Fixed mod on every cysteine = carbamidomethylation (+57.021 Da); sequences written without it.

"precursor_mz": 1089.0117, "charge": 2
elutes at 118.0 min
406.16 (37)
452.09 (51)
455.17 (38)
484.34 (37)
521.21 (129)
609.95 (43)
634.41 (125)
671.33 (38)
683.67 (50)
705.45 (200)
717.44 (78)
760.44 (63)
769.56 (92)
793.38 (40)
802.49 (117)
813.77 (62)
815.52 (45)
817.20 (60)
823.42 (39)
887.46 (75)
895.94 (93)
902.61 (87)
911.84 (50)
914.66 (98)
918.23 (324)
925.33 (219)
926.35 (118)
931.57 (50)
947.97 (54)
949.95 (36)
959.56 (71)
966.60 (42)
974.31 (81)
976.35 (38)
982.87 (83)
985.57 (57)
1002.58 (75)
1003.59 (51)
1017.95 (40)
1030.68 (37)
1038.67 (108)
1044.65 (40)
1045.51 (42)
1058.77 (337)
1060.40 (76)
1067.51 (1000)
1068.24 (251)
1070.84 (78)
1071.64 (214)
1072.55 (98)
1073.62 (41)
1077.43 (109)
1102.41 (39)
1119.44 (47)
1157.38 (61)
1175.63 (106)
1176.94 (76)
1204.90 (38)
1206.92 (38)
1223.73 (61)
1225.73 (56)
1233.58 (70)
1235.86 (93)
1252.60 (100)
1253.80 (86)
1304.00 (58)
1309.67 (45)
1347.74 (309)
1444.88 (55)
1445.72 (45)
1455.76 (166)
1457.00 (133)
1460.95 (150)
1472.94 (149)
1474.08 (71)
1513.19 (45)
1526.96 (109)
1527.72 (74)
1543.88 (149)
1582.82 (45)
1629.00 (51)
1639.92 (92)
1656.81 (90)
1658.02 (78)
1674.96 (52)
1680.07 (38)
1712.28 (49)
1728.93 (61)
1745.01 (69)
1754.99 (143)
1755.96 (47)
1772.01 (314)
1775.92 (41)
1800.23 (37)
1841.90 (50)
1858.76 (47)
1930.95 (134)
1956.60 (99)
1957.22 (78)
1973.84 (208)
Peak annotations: y4 = 406.16; y5 = 521.21; y6 = 634.41; y7 = 705.45; y9 = 925.33; y11 = 1175.63; y13 = 1347.74; y14 = 1460.95; y17^2 = 918.23; b6 = 717.44; b8 = 931.57; b9 = 1002.58; b11 = 1252.60; b12 = 1309.67; b13 = 1472.94; b14 = 1543.88; b15 = 1656.81; b16 = 1772.01; b17 = 1858.76; b18 = 1973.84; b8-NH3 = 914.66; b9-NH3 = 985.57; b13-NH3 = 1455.76; b15-NH3 = 1639.92; b16-NH3 = 1754.99; b17-NH3 = 1841.90; a7 = 802.49; a13 = 1444.88; a15 = 1629.00; b10-H2O or y10-NH3 = 1071.64; y9 isotope = 926.35; b9 isotope = 1003.59; b11 isotope = 1253.80; b13 isotope = 1474.08; b16-NH3 isotope = 1755.96
Leading candidate: (carb)-ALDRSMITASYGYALDSDGK
How sure: 0.85
Mods: carbamylation on the N-terminus | Elemental formula: C92H145N25O34S | Monoisotopic mass: 2176.0106 Da | Share of listed intensity explained: 44% | Cleavages seen: 13 of 19 | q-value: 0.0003 | Taxon: Bacillus subtilis | Measured neutral mass: 2176.009 Da | Residues whose order the peaks leave open: A1-D3, R4-M6, S10-Y11, G19-K20

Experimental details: In terms of species, the sample is from Bacillus subtilis subsp. subtilis str. 168. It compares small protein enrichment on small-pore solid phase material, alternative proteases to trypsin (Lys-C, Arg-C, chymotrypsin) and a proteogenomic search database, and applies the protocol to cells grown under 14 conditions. Sample details: strain: 168 trp+; material: cells; extract: Lys-C digest; method: LTQ Orbitrap Elite, CID. The proteins had been digested by trypsin. Fragmentation mode: CID. Fragment masses are of low resolution, good to about 0.5 m/z.